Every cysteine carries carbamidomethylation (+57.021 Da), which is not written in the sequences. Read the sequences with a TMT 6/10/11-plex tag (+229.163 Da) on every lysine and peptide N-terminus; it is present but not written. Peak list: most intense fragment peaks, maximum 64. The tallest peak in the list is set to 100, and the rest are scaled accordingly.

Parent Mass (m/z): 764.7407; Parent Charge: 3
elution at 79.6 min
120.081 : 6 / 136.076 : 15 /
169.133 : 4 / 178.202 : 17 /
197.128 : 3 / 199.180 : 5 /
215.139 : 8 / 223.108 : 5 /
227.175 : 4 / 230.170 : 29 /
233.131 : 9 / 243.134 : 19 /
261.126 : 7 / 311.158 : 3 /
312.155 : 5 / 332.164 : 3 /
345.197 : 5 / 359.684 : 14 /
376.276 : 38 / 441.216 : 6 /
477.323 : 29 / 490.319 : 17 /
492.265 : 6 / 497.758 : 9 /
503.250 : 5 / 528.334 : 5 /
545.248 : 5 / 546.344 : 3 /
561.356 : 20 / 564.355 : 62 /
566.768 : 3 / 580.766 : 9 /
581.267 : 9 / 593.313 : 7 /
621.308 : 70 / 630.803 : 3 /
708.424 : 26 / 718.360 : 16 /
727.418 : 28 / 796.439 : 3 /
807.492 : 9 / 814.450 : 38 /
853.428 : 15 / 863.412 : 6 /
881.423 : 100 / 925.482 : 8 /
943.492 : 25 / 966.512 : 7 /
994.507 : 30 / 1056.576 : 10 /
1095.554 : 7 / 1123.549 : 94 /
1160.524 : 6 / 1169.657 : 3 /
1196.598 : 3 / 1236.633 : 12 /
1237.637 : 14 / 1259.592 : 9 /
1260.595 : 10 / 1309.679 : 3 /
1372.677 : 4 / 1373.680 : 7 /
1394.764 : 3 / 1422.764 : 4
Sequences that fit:
1. DFEPYLEILESYSTK - 99%
Mods: only the fixed ones
Chemical formula: C101[13C]8H164N18[15N]2O33
Precursor mass error: +1.0 ppm
Backbone bonds with an ion: 14 of 14
Protein match: Sphingosine-1-phosphate lyase 1 (Sgpl1, Q8R0X7)
Residues: 11-25
Observed mass: 2291.200 Da
Order taken from the database: none
Identified fragments: 120.081 is F immonium; 136.076 is Y immonium; 199.180 is int IL-CO; 215.139 is int LE-CO; 227.175 is int IL; 230.170 is whole tag; 243.134 is int LE; 345.197 is b1; 376.276 is y1; 477.323 is y2; 492.265 is b2; 503.250 is int EPYL; 546.344 is y3-H2O; 564.355 is y3; 593.313 is a3; 621.308 is b3; 718.360 is b4; 727.418 is y4; 796.439 is y5-H2O; 814.450 is y5; 853.428 is a5; 863.412 is b5-H2O; 881.423 is b5; 925.482 is y6-H2O; 943.492 is y6; 966.512 is a6; 994.507 is b6; 1056.576 is y7; 1095.554 is a7; 1123.549 is b7; 1169.657 is y8; 1236.633 is b8; 1237.637 is b8 M+1; 1394.764 is y10-NH3

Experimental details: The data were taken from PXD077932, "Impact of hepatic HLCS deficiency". Derived from Mus musculus. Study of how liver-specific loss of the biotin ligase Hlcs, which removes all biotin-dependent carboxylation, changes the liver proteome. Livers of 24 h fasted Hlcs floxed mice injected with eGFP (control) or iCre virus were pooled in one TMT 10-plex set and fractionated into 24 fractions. Sample conditions: run type: fraction series; material: liver; genotype: Hlcs floxed; time: 24 h fasted; tmt mix: eGFP-injected control and iCre-injected Hlcs liver knockout; fraction: 8. Peptides were produced with trypsin as the protease. The fragmentation method was HCD, and the measurements were made on Orbitrap Fusion Lumos.